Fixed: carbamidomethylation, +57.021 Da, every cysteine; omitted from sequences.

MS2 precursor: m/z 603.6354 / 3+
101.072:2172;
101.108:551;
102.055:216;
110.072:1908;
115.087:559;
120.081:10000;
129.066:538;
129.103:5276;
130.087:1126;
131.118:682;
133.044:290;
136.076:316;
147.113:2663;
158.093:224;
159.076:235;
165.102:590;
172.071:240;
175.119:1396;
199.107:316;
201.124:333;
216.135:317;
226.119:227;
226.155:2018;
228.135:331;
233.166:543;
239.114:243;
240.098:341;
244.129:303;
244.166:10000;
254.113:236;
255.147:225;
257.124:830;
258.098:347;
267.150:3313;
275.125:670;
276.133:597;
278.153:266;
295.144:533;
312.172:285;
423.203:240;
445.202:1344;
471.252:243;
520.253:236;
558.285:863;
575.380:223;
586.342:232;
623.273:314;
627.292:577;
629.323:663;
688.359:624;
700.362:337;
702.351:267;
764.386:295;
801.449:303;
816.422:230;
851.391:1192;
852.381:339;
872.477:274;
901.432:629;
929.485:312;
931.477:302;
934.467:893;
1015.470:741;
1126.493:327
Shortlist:
* FFQQNGGSAALNSKDPK 90%
PTMs: none
Precursor error: -0.5 ppm
Backbone bonds with an ion: 7 of 16
From protein: Arf GTPase-activating protein (NCU08811, Q7S8S4)
Residues: 90-106
Measured neutral mass: 1807.884 Da
Order not shown by the fragments: Q4-A9, N12-D15
Ion assignments: 147.113 y1+, 244.166 y2+, 688.359 y6+, 801.449 y7+, 872.477 y8+, 295.144 b2+, 423.203 b3+, 129.103 y1-H2O+, 130.087 y1-NH3+, 226.155 y2-H2O+, 267.150 a2+, 159.076 internal-SA, 172.071 internal-NG, 216.135 internal-SK, 228.135 internal-LN, 244.129 internal-KD, 257.124 internal-QQ, 276.133 internal-FQ, 445.202 internal-NSKD, 101.072 immonium Q, 101.108 immonium K, 120.081 immonium F

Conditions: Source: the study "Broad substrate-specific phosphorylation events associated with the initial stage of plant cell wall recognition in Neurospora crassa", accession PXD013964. Taxon: Neurospora crassa. The sample: strain: FGSC 2489; genotype: wild type; medium: Vogel's salts, pre-grown on 2% sucrose; treatment: D-xylose; dose: 2 mM; time: 2 minute. Digested with trypsin. Data were collected on Q Exactive.